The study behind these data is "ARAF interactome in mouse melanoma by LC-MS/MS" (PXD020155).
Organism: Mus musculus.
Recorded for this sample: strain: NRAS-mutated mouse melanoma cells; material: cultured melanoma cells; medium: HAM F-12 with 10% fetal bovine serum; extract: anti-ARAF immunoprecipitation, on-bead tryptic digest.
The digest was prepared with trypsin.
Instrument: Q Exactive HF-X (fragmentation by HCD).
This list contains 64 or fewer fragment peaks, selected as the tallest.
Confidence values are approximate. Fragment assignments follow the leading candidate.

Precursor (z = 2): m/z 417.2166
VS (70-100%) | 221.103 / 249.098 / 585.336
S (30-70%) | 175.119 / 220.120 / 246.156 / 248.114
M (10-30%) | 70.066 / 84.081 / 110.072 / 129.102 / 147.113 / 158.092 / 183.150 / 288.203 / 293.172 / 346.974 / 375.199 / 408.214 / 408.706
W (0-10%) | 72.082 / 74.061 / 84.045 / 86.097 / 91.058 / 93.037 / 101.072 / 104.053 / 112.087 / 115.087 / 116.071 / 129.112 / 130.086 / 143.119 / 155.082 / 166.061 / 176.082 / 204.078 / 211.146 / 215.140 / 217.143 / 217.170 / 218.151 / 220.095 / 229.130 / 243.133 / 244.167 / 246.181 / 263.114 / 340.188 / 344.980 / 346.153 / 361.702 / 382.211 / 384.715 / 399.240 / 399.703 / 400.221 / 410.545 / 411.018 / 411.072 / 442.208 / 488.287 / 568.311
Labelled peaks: y(1) 175.12; y(2) 246.16; y(3) 375.20; y(4) 488.29; y(5) 585.34; y(5)++ 293.17; y(6)++ 361.70; b(2) 249.10; b(3) 346.15; y(1)-NH3 158.09; y(2)-NH3 229.13; y(5)-NH3 568.31; b(4)-NH3 442.21; a(1) 84.05; a(2) 221.10; prec-H2O++ 408.21; prec-NH3++ 408.71; internal-PI-CO 183.15; internal-PI 211.15; internal-IE-CO 215.14; internal-IE 243.13; internal-PIE 340.19; imm(P) 70.07; imm(L/I) 86.10; imm(Q) 101.07; imm(H) 110.07; imm(R-NH3) 112.09; imm(R) 129.11
Peptide: (pyro)-QHPIEAR (near certain)
Chemical formula: C36H56N12O11
Mass error: -0.6 ppm
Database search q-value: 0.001
Neutral mass: 832.419 Da
Residues the ladder does not order: none